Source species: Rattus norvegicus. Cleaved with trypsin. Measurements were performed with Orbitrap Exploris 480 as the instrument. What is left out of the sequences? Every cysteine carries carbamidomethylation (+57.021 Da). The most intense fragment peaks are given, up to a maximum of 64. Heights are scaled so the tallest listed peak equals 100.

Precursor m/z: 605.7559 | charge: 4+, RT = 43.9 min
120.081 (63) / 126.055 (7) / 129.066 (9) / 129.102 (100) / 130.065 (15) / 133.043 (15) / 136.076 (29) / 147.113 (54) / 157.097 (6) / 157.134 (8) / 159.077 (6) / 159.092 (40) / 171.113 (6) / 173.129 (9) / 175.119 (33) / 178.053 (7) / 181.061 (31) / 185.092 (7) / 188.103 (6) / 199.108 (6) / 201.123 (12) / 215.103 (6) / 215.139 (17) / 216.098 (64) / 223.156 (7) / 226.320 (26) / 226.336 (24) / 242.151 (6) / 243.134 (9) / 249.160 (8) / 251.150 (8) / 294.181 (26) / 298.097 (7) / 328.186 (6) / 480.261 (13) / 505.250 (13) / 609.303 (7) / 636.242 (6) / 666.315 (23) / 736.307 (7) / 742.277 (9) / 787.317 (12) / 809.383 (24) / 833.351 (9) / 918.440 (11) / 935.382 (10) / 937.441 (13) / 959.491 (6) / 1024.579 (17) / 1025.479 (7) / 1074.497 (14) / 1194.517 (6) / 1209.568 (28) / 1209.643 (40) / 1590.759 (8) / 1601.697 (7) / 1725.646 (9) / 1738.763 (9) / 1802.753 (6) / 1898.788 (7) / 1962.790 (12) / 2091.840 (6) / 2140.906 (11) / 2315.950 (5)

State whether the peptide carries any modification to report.
Yes, this peptide has oxidation on M11.

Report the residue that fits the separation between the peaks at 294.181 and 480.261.
The observed gap, 186.080, agrees with the residue mass of tryptophan (W), 186.079.

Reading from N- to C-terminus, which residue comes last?
Lysine (K).

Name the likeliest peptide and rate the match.
1. SQLECHSDQNM(+15.99)HQAEEWFK, 0.99

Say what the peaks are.
y1 147.113, y2 294.181, y3 480.261, y4 609.303, y6 809.383, y7 937.441, y8 1074.497, y13^2 833.351, y14 1802.753, y15 1962.790, y16 2091.840, b2 216.098, y1-H2O 129.102, y13-CH4SO 1601.697, y14-CH4SO 1738.763, y15-CH4SO 1898.788, y17-CH4SO 2140.906, y18-NH3 2315.950, a2 188.103, immonium F 120.081, immonium C(cam) 133.043, immonium W 159.092